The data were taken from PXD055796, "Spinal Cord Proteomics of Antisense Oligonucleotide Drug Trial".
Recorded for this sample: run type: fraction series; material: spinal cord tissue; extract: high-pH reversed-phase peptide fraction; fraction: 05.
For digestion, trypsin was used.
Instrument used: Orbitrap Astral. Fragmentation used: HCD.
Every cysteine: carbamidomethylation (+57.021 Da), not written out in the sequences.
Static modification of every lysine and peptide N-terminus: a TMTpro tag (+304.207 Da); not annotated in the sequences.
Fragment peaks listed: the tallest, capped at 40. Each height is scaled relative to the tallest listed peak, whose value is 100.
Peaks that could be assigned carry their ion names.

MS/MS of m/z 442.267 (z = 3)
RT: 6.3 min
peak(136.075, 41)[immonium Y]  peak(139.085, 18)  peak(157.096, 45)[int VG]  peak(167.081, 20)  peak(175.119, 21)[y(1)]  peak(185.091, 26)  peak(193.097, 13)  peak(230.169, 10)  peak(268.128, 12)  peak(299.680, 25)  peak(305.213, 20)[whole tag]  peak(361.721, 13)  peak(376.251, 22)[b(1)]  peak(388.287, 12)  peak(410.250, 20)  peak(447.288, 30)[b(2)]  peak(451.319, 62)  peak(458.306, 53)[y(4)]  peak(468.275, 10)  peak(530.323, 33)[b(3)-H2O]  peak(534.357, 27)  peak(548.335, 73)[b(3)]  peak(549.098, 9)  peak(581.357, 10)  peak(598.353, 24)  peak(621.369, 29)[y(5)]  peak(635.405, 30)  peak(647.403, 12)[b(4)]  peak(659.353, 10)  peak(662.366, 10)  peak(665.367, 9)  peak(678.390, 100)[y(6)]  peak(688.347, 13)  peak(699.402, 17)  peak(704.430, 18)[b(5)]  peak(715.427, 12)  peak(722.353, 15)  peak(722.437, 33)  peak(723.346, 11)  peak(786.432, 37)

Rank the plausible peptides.
AATVGYGILR
Confidence: 99%

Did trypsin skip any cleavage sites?
The peptide contains none.

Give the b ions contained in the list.
b1, b2, b3, b4 and b5.

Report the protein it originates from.
Isoaspartyl peptidase/L-asparaginase (ASRGL1, Q7L266), residues 30 to 39.